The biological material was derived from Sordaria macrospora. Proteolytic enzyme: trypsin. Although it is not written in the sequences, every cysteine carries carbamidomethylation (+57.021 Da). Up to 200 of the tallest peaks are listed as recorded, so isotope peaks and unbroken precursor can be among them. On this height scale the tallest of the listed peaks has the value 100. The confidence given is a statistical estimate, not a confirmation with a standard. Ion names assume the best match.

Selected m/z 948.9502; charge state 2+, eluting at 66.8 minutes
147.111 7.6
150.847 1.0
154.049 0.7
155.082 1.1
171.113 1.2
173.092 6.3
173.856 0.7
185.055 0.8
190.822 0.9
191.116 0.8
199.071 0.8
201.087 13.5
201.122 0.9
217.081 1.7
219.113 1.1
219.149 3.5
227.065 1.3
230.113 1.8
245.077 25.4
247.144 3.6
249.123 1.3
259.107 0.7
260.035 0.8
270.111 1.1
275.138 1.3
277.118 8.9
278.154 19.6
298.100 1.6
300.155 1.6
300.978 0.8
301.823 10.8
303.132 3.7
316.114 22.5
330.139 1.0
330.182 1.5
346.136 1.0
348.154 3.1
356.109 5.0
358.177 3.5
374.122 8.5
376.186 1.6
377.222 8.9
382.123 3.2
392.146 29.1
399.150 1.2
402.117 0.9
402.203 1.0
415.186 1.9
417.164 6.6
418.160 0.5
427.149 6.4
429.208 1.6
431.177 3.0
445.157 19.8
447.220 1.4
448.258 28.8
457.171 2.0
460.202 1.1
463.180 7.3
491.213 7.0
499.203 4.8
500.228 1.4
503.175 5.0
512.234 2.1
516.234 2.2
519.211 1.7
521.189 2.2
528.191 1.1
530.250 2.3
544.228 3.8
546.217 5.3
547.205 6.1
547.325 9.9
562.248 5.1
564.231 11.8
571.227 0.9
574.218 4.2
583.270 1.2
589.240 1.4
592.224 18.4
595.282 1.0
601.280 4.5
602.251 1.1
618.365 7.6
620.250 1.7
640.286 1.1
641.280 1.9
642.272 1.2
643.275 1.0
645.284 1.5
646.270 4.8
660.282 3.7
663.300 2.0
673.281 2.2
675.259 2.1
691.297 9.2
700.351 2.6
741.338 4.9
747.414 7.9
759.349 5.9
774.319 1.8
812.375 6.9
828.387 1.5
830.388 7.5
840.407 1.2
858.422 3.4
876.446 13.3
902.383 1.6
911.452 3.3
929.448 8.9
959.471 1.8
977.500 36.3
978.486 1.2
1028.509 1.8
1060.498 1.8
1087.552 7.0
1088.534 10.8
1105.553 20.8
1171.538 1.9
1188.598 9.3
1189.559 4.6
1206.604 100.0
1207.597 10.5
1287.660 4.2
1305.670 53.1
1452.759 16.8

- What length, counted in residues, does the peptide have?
  17 residues.

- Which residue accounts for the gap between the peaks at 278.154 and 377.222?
  It works out to 99.068, which fits valine (V) (residue mass 99.068).

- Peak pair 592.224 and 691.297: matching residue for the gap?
  A gap of 99.073 fits valine (V), residue mass 99.068.

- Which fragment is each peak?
  147.11  y1
278.15  y2
377.22  y3
448.26  y4
547.33  y5
618.37  y6
747.41  y7
876.45  y8
977.50  y9
1105.55  y10
1206.60  y11
1305.67  y12
1452.76  y13
201.09  b2
316.11  b3
445.16  b4
592.22  b5
691.30  b6
1087.55  y10-H2O
1088.53  y10-NH3
1188.60  y11-H2O
1287.66  y12-H2O
840.41  y15-NH3++
298.10  b3-H2O
427.15  b4-H2O
574.22  b5-H2O
673.28  b6-H2O
774.32  b7-H2O
902.38  b8-H2O
173.09  a2
417.16  a4
564.23  a5
663.30  a6
171.11  int(AV)
201.12  int(VT)
217.08  int(ED-CO)
219.15  int(FV-CO)
227.07  int(ED-H2O)
230.11  int(TQ)
245.08  int(ED)
247.14  int(FV)
249.12  int(EF-CO)
259.11  int(EF-H2O)
277.12  int(EF)
300.16  int(EAV)
356.11  int(EDE-H2O)
358.18  int(EFV-H2O)
374.12  int(EDE)
376.19  int(EFV)
392.15  int(DEF)
431.18  int(TEEA)
460.20  int(TQTE)
491.21  int(DEFV)
521.19  int(EDEF)
1207.60  y11 13C

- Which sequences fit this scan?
  AEDEFVTQTEEAVAVMK - 0.99

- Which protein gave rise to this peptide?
  BAR domain-containing protein (SMACR_12585, A0A8S9A0N5), residues 248 to 264.

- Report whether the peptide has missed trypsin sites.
  Count: 0.

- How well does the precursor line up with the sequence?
  By calculation the m/z is 948.9484, which means an error of +1.9 ppm.